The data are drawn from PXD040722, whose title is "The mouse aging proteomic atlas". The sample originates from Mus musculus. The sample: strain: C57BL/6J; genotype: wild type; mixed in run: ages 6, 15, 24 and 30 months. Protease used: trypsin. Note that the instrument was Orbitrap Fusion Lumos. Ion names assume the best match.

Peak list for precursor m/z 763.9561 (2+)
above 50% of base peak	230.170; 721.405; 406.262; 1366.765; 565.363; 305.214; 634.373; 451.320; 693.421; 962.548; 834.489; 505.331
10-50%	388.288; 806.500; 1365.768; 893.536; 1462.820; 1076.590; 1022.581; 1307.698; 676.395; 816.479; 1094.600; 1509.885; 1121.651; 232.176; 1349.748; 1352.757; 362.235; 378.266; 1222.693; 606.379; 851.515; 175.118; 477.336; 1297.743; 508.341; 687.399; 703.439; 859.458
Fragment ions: 451.320 [y1 +K(+304.21)], 565.363 [y2 +N], 693.421 [y3 +Q], 806.500 [y4 +L], 893.536 [y5 +S], 1022.581 [y6 +E], 1121.651 [y7 +V], 406.262 [b1 +(+304.21)-T], 505.331 [b2 +V], 634.373 [b3 +E], 721.405 [b4 +S], 834.489 [b5 +L], 962.548 [b6 +Q], 1076.590 [b7 +N], 676.395 [y3-NH3], 816.479 [b5-H2O], 378.266 [a1], 477.336 [a2], 606.379 [a3], 305.214 [intact tag]
Proposed peptides:
#1 (+304.21)-TVESLQNK(+304.21), probability 99%
Mods: a TMTpro tag on the N-terminus and a TMTpro tag on K8; Chemical formula: C54[13C]14H117N13[15N]4O21; Error: +1.0 ppm; Cleavages seen: 7 of 7; Residues whose order the peaks leave open: none